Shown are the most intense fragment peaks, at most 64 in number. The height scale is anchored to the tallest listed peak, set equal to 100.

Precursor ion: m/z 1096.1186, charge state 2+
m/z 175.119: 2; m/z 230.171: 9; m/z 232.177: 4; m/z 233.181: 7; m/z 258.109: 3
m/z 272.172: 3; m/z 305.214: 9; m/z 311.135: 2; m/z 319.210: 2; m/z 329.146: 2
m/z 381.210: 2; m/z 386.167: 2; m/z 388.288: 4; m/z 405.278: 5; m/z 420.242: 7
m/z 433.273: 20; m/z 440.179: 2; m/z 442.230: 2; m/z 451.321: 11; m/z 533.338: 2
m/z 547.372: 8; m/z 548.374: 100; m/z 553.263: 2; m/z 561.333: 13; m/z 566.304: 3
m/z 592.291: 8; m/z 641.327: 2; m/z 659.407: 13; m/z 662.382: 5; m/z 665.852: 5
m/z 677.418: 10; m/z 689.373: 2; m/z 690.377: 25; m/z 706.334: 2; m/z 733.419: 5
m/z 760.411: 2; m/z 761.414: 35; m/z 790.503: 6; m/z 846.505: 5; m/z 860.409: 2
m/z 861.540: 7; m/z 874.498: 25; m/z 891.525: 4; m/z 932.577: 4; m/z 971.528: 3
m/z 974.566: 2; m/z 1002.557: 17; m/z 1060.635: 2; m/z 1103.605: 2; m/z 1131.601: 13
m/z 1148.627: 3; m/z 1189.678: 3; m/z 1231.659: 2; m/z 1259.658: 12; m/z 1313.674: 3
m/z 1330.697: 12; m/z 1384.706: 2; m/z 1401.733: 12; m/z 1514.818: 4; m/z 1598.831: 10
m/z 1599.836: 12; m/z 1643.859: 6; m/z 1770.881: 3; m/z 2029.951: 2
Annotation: {"451.321": "y1 +K[TMTpro]", "548.374": "y2 +P", "677.418": "y3 +E", "790.503": "y4 +L", "861.540": "y5 +A", "932.577": "y6 +A", "1060.635": "y7 +Q", "1189.678": "y8 +E", "433.273": "b1 +[TMTpro]-Q", "561.333": "b2 +Q", "690.377": "b3 +E", "761.414": "b4 +A", "874.498": "b5 +L", "1002.557": "b6 +Q", "1131.601": "b7 +E", "1259.658": "b8 +Q", "1330.697": "b9 +A", "1401.733": "b10 +A", "1514.818": "b11 +L", "1643.859": "b12 +E", "659.407": "y3-H2O", "1313.674": "b9-NH3", "1384.706": "b10-NH3", "405.278": "a1", "533.338": "a2", "662.382": "a3", "733.419": "a4", "846.505": "a5", "974.566": "a6", "1103.605": "a7", "1231.659": "a8", "258.109": "int QE", "311.135": "int QEA-H2O", "329.146": "int QEA", "386.167": "int QEQ", "442.230": "int QEAL", "305.214": "cleaved tag"}
Suggested sequence: [TMTpro]-QQEALQEQAALEPK[TMTpro]
How sure: confident, 99%
Other candidates: nothing close
Elemental formula: C83[13C]14H161N21[15N]4O31
Mass error: +3.9 ppm
Bond coverage: 13 of 13
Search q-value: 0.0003
From protein: CDK5 regulatory subunit-associated protein 3 (Cdk5rap3, Q99LM2)
Protein's organism: Mus musculus

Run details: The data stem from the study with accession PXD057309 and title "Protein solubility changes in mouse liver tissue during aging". Sample from Mus musculus. The proteins had been digested by trypsin. Setup: Orbitrap Exploris 480, HCD.